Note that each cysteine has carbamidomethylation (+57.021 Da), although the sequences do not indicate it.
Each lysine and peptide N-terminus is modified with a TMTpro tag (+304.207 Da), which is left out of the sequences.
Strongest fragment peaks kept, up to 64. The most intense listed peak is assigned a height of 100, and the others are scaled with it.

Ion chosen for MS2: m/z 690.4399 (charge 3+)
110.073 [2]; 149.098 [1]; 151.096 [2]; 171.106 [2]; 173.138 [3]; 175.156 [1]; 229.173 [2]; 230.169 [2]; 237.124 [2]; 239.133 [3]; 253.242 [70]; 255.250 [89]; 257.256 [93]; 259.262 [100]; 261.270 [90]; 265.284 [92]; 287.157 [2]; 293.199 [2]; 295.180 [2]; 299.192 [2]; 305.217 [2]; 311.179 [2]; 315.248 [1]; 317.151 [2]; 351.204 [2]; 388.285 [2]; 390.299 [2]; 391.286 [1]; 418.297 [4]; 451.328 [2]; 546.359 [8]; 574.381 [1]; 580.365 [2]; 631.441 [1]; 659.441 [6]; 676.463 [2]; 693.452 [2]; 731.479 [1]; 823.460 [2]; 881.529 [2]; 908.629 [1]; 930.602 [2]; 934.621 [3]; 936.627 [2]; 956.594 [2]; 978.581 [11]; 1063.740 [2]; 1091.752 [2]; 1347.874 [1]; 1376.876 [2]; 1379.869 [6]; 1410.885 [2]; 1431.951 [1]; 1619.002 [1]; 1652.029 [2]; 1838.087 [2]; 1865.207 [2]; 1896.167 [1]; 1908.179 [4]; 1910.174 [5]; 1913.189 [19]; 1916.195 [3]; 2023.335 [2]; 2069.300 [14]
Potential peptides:
1. IQLKPTSIEK	probable, 90%
Formula: C76[13C]21H168N16[15N]6O25
Calculated monoisotopic mass: 2068.3078 Da
Mass error: -4.8 ppm
Bond coverage: 8 of 9
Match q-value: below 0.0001
Stretches of unproven order: T6-S7
Peaks accounted for: 451.328: y1, 580.365: y2, 693.452: y3, 881.529: y5, 978.581: y6, 1410.885: y7, 1652.029: y9, 418.297: b1, 546.359: b2, 659.441: b3, 1091.752: b4, 1376.876: b7, 1619.002: b9, 390.299: a1, 631.441: a3, 305.217: cleaved tag

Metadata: In terms of species, the sample is from Cricetulus griseus. Sample details: run type: fraction series; strain: CHO-K1 GS; material: cells; extract: tryptic peptides, high pH reversed-phase fraction; fraction: fraction 4. Enzymatic digestion was performed using trypsin. The instrument was timsTOF Pro.